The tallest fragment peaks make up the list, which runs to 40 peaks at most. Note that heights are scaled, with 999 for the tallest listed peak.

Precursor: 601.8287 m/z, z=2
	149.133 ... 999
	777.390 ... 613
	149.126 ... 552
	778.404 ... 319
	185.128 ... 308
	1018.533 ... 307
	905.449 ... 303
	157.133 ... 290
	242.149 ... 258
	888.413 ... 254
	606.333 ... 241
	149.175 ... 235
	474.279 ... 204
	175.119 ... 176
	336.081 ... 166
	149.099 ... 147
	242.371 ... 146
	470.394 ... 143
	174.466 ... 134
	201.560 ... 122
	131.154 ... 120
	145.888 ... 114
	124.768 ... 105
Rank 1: LALQTSDWIR (99%)
Chemical formula: C54H87N15O16
Calculated monoisotopic mass: 1201.6455 Da
Precursor mass error: -2.2 ppm
Cleavages seen: 5 of 9
From protein: Nicotinamide/nicotinic acid mononucleotide adenylyltransferase 3 (NMNAT3, Q96T66)
Residues: 70-79
Precursor neutral mass: 1201.643 Da
Residues the ladder does not order: L1-A2, T5-D7, W8-I9
Annotation: 157.133 a2 | 175.119 y1 | 185.128 b2 | 474.279 y3 | 777.390 y6 | 905.449 y7 | 1018.533 y8

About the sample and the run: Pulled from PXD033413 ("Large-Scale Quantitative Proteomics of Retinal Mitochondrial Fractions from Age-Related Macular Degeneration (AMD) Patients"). The sample derives from Homo sapiens. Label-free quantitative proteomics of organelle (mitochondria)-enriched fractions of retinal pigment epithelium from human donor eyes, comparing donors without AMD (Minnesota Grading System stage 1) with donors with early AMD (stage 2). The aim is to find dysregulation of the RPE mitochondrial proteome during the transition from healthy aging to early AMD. Conditions of this sample: material: retinal pigment epithelium, organelle-enriched fraction; clinical group: early AMD (Minnesota Grading System stage 2). The proteins underwent trypsin digestion. Source instrument: Orbitrap Fusion Lumos.